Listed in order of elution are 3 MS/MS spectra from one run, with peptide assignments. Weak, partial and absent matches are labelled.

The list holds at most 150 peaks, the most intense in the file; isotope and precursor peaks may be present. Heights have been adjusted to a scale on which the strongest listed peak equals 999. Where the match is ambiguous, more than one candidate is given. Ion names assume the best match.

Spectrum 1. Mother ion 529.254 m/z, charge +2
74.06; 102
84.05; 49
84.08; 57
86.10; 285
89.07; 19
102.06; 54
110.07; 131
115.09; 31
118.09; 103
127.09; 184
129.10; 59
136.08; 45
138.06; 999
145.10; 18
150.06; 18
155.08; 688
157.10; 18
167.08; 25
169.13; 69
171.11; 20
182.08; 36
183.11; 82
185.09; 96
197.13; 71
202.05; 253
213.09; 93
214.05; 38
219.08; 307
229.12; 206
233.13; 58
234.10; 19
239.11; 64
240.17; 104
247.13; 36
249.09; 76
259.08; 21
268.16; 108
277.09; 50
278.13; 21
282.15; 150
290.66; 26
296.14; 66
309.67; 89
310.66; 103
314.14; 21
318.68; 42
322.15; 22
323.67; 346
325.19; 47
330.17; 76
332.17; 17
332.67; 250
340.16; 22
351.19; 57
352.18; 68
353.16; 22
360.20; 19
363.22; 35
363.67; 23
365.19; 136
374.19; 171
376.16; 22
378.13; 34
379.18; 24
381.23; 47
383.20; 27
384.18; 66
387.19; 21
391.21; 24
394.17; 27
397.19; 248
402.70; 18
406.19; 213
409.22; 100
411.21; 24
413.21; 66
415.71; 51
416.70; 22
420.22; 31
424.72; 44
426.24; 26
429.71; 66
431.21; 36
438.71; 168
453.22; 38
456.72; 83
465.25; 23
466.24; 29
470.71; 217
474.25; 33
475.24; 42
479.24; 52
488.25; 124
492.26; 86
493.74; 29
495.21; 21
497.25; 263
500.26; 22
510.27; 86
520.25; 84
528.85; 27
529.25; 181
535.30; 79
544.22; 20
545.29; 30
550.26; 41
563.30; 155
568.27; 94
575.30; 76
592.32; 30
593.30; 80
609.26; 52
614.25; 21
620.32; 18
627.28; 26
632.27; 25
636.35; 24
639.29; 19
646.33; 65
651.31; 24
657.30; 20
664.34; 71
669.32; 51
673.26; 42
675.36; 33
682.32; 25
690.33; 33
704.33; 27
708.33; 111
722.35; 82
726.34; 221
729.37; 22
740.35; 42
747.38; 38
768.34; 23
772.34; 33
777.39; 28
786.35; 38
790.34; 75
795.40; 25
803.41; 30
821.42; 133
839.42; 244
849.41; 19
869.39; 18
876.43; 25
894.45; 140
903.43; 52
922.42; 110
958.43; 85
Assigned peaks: no ion series assigned
Possible sequences: not identified

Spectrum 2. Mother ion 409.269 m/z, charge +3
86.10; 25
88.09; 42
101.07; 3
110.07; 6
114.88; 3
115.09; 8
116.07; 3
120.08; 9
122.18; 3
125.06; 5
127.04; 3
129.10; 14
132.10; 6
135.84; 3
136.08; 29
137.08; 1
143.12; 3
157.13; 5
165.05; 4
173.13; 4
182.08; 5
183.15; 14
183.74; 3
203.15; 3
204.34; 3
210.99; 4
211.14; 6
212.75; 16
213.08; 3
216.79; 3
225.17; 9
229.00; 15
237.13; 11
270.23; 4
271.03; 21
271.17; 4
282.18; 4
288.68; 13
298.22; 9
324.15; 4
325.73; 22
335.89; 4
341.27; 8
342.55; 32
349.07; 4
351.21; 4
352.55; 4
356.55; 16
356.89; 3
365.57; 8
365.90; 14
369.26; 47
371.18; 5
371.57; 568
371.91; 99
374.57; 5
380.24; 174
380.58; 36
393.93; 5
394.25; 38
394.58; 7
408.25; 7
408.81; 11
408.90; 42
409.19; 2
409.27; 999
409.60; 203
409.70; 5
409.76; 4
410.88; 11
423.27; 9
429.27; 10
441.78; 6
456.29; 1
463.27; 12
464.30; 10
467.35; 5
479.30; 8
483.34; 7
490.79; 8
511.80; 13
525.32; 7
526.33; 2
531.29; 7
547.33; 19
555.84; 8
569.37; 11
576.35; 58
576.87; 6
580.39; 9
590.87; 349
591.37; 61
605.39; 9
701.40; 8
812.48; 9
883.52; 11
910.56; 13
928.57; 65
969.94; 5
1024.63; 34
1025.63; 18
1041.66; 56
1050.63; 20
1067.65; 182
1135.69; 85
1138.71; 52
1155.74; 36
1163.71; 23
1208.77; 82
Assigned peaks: no ion series assigned
Possible sequences: not identified

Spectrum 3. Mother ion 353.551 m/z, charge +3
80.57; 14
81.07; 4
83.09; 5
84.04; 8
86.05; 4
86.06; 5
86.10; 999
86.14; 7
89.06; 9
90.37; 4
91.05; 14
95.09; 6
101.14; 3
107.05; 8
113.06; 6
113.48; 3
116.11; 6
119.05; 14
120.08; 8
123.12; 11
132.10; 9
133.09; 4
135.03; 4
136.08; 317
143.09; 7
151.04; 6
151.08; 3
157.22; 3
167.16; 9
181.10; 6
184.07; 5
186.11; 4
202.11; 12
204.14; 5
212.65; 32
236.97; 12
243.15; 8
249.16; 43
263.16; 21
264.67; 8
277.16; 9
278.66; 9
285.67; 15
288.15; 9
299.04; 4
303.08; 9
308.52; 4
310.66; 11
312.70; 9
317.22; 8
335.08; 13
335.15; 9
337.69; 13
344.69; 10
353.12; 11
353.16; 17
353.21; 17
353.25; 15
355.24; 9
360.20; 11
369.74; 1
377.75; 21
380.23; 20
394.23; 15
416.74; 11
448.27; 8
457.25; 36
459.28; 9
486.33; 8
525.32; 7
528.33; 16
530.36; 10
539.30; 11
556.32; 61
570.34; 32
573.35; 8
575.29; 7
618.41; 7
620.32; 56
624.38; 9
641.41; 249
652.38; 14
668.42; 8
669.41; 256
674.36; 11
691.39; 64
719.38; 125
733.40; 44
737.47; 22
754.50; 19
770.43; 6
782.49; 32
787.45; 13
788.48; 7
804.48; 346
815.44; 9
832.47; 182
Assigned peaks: no ion series assigned
Possible sequences: unknown

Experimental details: This one is from Homo sapiens. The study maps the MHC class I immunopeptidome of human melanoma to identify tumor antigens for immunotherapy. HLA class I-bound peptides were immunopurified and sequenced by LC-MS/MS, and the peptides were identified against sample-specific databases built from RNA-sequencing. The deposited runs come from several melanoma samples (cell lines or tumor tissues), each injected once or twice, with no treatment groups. Experimental condition: extract: MHC class I immunoprecipitated peptides. Take into account that no protease digestion was applied to these peptides. Which instrument? orbitrap.